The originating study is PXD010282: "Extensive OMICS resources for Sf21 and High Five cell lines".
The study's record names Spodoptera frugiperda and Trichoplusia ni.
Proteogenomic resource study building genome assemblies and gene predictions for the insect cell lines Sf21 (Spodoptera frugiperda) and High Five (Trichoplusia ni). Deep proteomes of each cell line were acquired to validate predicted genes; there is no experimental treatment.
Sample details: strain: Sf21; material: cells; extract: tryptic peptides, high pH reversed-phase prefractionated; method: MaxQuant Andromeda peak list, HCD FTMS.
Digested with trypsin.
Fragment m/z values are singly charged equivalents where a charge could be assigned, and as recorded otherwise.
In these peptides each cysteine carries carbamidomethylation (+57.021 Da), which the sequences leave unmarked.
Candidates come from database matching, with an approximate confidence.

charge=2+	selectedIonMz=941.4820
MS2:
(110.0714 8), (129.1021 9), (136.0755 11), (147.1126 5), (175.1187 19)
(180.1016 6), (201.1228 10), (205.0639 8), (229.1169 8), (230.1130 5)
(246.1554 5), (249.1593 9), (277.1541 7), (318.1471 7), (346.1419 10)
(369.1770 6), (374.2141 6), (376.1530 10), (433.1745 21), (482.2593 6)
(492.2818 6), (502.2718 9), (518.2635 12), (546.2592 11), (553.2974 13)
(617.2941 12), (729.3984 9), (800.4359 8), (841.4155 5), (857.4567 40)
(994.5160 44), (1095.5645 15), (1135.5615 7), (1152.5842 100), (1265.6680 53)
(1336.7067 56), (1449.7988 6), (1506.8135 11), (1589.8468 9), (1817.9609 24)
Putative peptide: YIAQLLDSHPDHPFTK
Est. probability: 0.70
Other contenders: PRAYTPTAYNALPSGFR (confidence 0.10); something unlisted (confidence 0.20)
The fragments do not clearly separate these candidates.
Precursor neutral mass: 1880.949 Da
Peak annotations (best match):
147.1126: y1
492.2818: y4
841.4155: y7
277.1541: b2
129.1021: y1-H2O
249.1593: a2
110.0714: imm H
136.0755: imm Y